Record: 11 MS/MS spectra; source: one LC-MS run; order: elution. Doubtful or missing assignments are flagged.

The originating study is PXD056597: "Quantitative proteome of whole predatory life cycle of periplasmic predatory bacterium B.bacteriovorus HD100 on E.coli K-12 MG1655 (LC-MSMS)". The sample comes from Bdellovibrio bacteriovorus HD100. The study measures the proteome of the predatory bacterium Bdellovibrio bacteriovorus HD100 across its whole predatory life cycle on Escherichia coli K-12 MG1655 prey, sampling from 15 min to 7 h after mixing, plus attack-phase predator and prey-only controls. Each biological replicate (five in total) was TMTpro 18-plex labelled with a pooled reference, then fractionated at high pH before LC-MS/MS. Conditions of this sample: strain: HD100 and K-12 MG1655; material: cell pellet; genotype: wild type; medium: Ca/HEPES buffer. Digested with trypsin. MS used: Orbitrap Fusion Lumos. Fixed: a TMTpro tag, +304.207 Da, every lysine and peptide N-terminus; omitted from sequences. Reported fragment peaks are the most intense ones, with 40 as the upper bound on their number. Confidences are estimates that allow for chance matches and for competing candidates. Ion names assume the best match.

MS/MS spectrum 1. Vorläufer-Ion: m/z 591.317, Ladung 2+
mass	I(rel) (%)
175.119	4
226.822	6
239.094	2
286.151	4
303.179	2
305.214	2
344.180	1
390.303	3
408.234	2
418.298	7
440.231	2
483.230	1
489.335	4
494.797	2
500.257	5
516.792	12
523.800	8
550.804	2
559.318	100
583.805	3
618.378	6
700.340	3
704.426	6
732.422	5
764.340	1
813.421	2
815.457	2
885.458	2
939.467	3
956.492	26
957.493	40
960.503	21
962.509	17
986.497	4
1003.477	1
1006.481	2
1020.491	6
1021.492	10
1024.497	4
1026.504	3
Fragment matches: 175.119 is y1 | 286.151 is y2-NH3 | 303.179 is y2 | 305.214 is cleaved tag | 390.303 is a1 | 418.298 is b1 | 489.335 is b2 | 500.257 is y4-CH4SO | 559.318 is p-CH4SO++ | 618.378 is b3 | 700.340 is y6-CH4SO | 704.426 is a4 | 732.422 is b4 | 764.340 is y6 | 815.457 is b5-CH4SO
What it could be:
#1 IAENM[Oxidation]QR	90%
Explained intensity: 46% | Bond coverage: 6 of 6 | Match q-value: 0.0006 | Order taken from the database: none

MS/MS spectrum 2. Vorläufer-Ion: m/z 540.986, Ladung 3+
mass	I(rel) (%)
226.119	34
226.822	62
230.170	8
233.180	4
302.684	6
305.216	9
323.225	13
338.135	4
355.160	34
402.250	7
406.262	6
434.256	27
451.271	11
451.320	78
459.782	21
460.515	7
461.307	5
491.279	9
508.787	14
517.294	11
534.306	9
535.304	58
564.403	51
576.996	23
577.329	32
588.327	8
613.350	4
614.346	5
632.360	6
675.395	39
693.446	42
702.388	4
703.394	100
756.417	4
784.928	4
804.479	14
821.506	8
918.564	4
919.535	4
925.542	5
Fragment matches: 226.119 is int PQ | 305.216 is cleaved tag | 355.160 is int PQE | 402.250 is y4-H2O++ | 406.262 is a1 | 434.256 is b1 | 451.271 is y5-NH3++ | 451.320 is y1 | 459.782 is y5++ | 517.294 is b2-H2O | 535.304 is b2 | 564.403 is y2 | 614.346 is b3-H2O | 632.360 is b3 | 675.395 is a4 | 693.446 is y3 | 703.394 is b4 | 804.479 is y4-NH3 | 821.506 is y4 | 918.564 is y5
What it could be:
#1 ETPAPQEIK	99%
Explained intensity: 71% | Bond coverage: 8 of 8 | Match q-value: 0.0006 | Order taken from the database: none

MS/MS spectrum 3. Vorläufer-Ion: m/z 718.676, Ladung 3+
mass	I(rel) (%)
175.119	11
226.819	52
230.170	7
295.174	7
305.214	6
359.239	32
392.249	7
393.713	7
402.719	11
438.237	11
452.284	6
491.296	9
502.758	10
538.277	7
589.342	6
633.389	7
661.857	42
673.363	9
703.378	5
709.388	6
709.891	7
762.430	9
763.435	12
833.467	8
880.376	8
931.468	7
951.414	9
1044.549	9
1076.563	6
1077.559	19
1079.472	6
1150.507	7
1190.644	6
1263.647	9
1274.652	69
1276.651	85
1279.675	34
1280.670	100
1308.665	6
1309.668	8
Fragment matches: 175.119 is y1 | 295.174 is b2++ | 305.214 is cleaved tag | 393.713 is b4-H2O++ | 402.719 is b4++ | 438.237 is b5++ | 452.284 is b1 | 502.758 is b6++ | 538.277 is b7++ | 589.342 is b2 | 880.376 is y7 | 951.414 is y8 | 1079.472 is y9 | 1150.507 is y10 | 1274.652 is b9
What it could be:
#1 FHSQAEAQAAEDEFNR	99%
Explained intensity: 27% | Bond coverage: 9 of 15 | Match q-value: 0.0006 | Order taken from the database: S3-Q4, A10-N15

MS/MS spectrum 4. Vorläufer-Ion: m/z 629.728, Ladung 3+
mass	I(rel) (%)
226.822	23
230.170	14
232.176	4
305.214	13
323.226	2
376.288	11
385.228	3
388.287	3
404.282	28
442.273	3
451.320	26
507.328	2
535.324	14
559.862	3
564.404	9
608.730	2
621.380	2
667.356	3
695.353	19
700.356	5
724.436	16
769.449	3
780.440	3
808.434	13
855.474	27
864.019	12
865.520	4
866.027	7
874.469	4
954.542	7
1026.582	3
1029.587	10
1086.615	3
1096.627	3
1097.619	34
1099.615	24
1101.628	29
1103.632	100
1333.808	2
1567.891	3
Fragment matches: 305.214 is cleaved tag | 385.228 is b4++ | 442.273 is b1 | 451.320 is y1 | 559.862 is y7++ | 769.449 is b4
What it could be:
#1 HLVDLSTPLRK	90%
Explained intensity: 10% | Bond coverage: 3 of 10 | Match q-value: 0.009 | Order taken from the database: L2-D4, L5-R10

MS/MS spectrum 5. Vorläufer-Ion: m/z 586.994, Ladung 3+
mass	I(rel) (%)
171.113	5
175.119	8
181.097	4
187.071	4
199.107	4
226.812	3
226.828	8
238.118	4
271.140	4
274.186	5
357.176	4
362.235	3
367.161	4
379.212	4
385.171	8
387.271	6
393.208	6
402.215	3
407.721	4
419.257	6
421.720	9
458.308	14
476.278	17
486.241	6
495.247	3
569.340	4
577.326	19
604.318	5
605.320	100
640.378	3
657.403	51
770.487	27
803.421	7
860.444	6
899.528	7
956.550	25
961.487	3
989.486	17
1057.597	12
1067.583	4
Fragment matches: 171.113 is int PT-CO | 175.119 is y1 | 181.097 is int PT-H2O | 187.071 is int GE | 199.107 is int PT | 271.140 is int AQA | 274.186 is y2 | 362.235 is b1 | 385.171 is int GEPT | 387.271 is y3 | 419.257 is b2 | 458.308 is y4 | 476.278 is b3 | 569.340 is y5-NH3 | 577.326 is a4 | 605.320 is b4 | 640.378 is y6-NH3 | 657.403 is y6 | 770.487 is y7 | 803.421 is b6 | 860.444 is b7 | 899.528 is y8 | 956.550 is y9 | 961.487 is a8 | 989.486 is b8 | 1057.597 is y10
What it could be:
#1 GGGEPTGELAQALVR	50%
#2 GGGEPTGELAQAIVR	50%

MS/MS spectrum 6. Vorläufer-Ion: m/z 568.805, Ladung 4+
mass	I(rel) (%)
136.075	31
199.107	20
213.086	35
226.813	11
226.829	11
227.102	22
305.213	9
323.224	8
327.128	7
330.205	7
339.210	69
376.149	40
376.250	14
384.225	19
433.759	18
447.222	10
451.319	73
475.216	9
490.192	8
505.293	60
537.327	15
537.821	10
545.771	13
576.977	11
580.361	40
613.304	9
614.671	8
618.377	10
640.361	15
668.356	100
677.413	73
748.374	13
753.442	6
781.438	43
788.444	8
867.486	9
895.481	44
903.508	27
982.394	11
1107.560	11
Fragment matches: 136.075 is imm. Y | 199.107 is int PE-CO | 213.086 is int PD | 227.102 is int PE | 305.213 is cleaved tag | 327.128 is int NPD | 330.205 is y3-H2O++ | 339.210 is y3++ | 376.149 is int PDY | 376.250 is b1 | 451.319 is y1 | 475.216 is int PDYV | 490.192 is int NPDY | 505.293 is b2 | 580.361 is y2 | 640.361 is a3 | 668.356 is b3 | 677.413 is y3 | 753.442 is a4 | 781.438 is b4 | 788.444 is y4-H2O | 867.486 is a5 | 895.481 is b5 | 903.508 is y5 | 1107.560 is b7
What it could be:
#1 AEYINPDYVPEPEK	99%
Explained intensity: 82% | Bond coverage: 10 of 13 | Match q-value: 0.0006 | Order taken from the database: P6-D7, Y8-V9, P10-E11

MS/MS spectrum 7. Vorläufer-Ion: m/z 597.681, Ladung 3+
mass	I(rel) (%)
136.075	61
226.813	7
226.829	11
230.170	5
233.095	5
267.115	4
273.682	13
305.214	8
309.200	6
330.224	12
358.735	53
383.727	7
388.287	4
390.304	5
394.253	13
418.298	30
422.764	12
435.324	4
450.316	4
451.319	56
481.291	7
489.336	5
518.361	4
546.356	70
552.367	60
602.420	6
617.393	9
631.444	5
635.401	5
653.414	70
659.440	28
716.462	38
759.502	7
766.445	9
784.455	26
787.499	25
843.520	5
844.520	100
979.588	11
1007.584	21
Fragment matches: 136.075 is imm. Y | 233.095 is int MT | 305.214 is cleaved tag | 383.727 is y4-H2O++ | 390.304 is a1 | 418.298 is b1 | 451.319 is y1 | 518.361 is a2 | 546.356 is b2 | 552.367 is y2 | 631.444 is a3 | 635.401 is y3-H2O | 653.414 is y3 | 659.440 is b3 | 716.462 is b4 | 759.502 is a5 | 766.445 is y4-H2O | 784.455 is y4 | 787.499 is b5 | 844.520 is b6 | 979.588 is a7 | 1007.584 is b7
What it could be:
#1 LQIGAGYMTTK	99%
Explained intensity: 78% | Bond coverage: 10 of 10 | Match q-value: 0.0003 | Order taken from the database: none

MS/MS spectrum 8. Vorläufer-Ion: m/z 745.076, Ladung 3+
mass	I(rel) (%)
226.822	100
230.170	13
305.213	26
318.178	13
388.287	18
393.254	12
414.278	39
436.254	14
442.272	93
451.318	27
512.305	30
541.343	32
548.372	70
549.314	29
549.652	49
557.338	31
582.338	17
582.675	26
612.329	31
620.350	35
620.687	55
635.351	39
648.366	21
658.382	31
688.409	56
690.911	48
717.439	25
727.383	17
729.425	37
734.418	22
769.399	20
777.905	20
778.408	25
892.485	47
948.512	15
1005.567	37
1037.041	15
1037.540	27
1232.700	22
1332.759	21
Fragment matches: 305.213 is cleaved tag | 451.318 is y1 | 548.372 is y2 | 612.329 is b8++ | 727.383 is b10++ | 769.399 is b11-NH3++ | 777.905 is b11++ | 778.408 is b11++ isotope
What it could be:
#1 YRLPMGSNVMTMPK	90%
Explained intensity: 18% | Bond coverage: 5 of 13 | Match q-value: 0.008 | Order taken from the database: Y1-N8, V9-M10
Likely also present: MAQVVDKHQVNILYTAPTAIR (4+), giving 557.338 is y5 | 635.351 is b3 | 729.425 is y7 | 734.418 is b4 | 892.485 is y8 | 948.512 is b6 | 1005.567 is y9 | 1232.700 is y11

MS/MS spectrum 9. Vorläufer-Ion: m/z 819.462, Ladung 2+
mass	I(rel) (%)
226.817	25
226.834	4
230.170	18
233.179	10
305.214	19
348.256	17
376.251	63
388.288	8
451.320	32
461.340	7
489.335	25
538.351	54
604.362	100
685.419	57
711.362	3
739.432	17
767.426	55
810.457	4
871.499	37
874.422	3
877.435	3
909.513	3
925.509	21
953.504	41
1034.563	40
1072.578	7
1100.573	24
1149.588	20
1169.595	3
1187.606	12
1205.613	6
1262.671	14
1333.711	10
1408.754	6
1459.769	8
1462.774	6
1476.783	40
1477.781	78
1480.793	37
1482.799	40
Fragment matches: 305.214 is cleaved tag | 348.256 is a1 | 376.251 is b1 | 451.320 is y1 | 461.340 is a2 | 489.335 is b2 | 538.351 is y2 | 604.362 is b3 | 685.419 is y3 | 739.432 is a4 | 767.426 is b4 | 810.457 is p-H2O++ | 871.499 is y4 | 925.509 is a5 | 953.504 is b5 | 1034.563 is y5 | 1072.578 is a6 | 1100.573 is b6 | 1149.588 is y6 | 1169.595 is b7-H2O | 1187.606 is b7 | 1262.671 is y7
What it could be:
#1 AIDYWFSK	99%
Explained intensity: 69% | Bond coverage: 7 of 7 | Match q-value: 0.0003 | Order taken from the database: none

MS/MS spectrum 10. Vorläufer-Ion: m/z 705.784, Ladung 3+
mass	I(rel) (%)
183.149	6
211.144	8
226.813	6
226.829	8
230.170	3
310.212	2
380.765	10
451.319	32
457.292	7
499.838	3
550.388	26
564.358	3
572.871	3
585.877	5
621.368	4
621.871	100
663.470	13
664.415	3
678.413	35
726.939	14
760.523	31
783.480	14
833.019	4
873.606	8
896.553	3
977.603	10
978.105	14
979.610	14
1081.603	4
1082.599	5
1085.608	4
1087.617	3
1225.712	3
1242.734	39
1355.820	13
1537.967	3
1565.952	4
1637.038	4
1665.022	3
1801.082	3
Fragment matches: 183.149 is int PL-CO | 211.144 is int PL | 310.212 is int PLV | 380.765 is y4++ | 451.319 is y1 | 457.292 is b5++ | 550.388 is y2 | 564.358 is b7++ | 621.871 is b8++ | 663.470 is y3 | 678.413 is b9++ | 726.939 is b10++ | 760.523 is y4 | 783.480 is b11++ | 833.019 is b12++ | 873.606 is y5 | 896.553 is b5-NH3 | 1225.712 is b8-NH3 | 1242.734 is b8 | 1355.820 is b9 | 1537.967 is a11 | 1565.952 is b11 | 1637.038 is a12 | 1665.022 is b12
What it could be:
#1 LRPLELTDLPLVK	99%
Explained intensity: 81% | Bond coverage: 7 of 12 | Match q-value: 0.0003 | Order taken from the database: L1-E5, L6-T7

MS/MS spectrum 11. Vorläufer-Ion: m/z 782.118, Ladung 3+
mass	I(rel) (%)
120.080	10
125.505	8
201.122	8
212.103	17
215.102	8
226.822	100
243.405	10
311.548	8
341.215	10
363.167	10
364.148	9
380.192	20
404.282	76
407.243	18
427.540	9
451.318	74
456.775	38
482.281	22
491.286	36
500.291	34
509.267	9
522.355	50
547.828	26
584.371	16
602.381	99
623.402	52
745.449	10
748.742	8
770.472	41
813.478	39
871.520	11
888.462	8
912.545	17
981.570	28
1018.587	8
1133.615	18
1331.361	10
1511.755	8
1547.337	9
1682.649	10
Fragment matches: 120.080 is imm. F | 201.122 is int SL | 212.103 is int PN | 215.102 is int VD | 364.148 is int DFT | 404.282 is b1 | 451.318 is y1 | 509.267 is int PTPNV | 522.355 is y2 | 584.371 is b3-H2O | 602.381 is b3 | 623.402 is y3 | 770.472 is y4 | 813.478 is b5 | 871.520 is y5 | 912.545 is b6 | 981.570 is b7-H2O | 1018.587 is y6 | 1133.615 is y7
What it could be:
#1 VPTPNVSLVDFTFTAK	99%
Explained intensity: 59% | Bond coverage: 11 of 15 | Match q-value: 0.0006 | Order taken from the database: P2-T3, P4-N5, S7-V9